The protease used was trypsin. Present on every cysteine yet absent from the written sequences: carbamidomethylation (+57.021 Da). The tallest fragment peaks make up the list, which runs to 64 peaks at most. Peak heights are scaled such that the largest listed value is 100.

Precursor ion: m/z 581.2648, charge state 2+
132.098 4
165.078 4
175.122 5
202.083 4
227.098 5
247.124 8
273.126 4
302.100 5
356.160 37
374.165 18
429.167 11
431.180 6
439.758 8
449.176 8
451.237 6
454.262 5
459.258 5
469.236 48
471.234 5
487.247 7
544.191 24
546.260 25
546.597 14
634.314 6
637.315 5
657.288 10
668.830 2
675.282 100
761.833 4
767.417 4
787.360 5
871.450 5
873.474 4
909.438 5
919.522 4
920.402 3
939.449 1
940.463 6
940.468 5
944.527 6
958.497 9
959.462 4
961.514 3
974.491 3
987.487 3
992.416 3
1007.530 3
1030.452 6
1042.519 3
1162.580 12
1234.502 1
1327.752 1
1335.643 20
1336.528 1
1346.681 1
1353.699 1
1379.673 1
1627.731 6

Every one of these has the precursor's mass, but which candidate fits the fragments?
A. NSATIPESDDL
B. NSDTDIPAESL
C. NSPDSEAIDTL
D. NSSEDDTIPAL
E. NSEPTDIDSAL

A, NSATIPESDDL. b and y ions matched in the spectrum: 9 for A, 3 for B, 3 for C, 3 for D and 3 for E.

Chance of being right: 0.99
Identified fragments: 132.098 y_1; 202.083 b_2; 227.098 int(PE); 247.124 y_2; 273.126 b_3; 356.160 b_4-H2O; 374.165 b_4; 431.180 y_4-H2O; 449.176 y_4; 459.258 a_5; 469.236 b_5-H2O; 487.247 b_5; 544.191 int(PESDD); 657.288 y_6-H2O; 675.282 y_6; 1030.452 b_10